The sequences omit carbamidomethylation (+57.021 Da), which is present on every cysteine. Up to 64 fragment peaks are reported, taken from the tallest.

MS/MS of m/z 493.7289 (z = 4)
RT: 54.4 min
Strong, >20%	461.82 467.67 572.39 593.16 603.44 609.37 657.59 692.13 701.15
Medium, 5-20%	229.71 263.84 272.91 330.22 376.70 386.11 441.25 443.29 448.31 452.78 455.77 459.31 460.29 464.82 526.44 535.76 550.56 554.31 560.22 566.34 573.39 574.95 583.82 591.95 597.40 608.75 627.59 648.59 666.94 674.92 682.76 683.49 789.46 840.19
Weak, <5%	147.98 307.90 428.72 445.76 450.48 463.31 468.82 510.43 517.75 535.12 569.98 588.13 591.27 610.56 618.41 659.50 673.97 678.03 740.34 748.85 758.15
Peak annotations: y(1) at 147.98 | b(4)-H2O at 441.25 | b(4) at 459.31 | b(4) 13C at 460.29 | y(11)+++ at 467.67 | y(8)-H2O++ at 526.44 | b(5)-H2O at 554.31 | b(14)+++ at 566.34 | b(5) at 572.39 | b(5) 13C at 573.39 | y(9)++ at 593.16 | b(15)+++ or y(15)-H2O+++ at 609.37 | y(10)++ at 657.59 | y(11)++ at 701.15
Sequences that fit:
  KWGSLSEDDRKTYEEE (99%)
Mods: none
Monoisotopic mass: 1970.8858 Da
Intensity explained: 50%
Protein match: HMG box-containing protein C28F2.11 (SPBC28F2.11, Q9USU7)
Protein positions: 156-171
Neutral mass: 1970.886 Da
Order not fixed by the main ion series: K1-S4, D8-E14

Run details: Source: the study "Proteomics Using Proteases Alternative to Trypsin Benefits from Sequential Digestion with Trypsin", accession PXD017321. The material is from Schizosaccharomyces pombe OY26. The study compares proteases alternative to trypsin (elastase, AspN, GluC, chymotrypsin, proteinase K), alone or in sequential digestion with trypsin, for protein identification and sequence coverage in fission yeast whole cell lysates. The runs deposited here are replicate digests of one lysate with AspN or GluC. Peptides were produced with Glu-C as the protease. Fragmentation by CID; spectra measured on LTQ Orbitrap Elite. Fragment masses are of low resolution, good to about 0.5 m/z.